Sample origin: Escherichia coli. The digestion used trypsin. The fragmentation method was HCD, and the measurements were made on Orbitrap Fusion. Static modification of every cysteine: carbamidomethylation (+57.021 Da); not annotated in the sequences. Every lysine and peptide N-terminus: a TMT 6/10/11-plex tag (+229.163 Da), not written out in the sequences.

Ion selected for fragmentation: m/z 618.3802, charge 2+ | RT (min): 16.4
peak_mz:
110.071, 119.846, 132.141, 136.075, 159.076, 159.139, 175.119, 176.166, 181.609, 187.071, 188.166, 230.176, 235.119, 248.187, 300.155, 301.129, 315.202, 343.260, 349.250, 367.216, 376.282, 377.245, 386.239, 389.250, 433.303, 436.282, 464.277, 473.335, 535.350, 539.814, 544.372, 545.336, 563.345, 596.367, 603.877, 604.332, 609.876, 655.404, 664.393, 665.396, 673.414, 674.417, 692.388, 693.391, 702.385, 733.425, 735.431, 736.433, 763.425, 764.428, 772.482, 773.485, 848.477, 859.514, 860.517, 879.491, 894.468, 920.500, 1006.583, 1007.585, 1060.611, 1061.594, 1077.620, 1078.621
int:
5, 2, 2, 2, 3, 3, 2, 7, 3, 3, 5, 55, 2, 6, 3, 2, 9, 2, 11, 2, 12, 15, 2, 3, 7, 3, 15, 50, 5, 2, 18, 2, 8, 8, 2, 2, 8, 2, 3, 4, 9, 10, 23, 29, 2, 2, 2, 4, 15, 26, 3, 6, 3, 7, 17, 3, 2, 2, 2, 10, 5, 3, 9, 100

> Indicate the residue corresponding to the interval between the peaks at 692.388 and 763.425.
The spacing comes out at 71.037. That corresponds to alanine (A), residue mass 71.037.

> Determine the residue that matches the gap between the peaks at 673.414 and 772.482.
The difference is 99.068, which corresponds to valine (V), residue mass 99.068.

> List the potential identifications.
FSVEAPK (99%)

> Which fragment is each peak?
473.335,y2
692.388,b4
544.372,y3
464.277,b2
763.425,b5
377.245,b1
376.282,y1
349.250,a1
673.414,y4
563.345,b3
609.876,precursor-NH3(2+)
859.514,y6
535.350,a3
772.482,y5
664.393,a4
436.282,a2
655.404,y4-H2O
735.431,a5
545.336,b3-H2O

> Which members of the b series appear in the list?
b1, b2, b3, b4 and b5.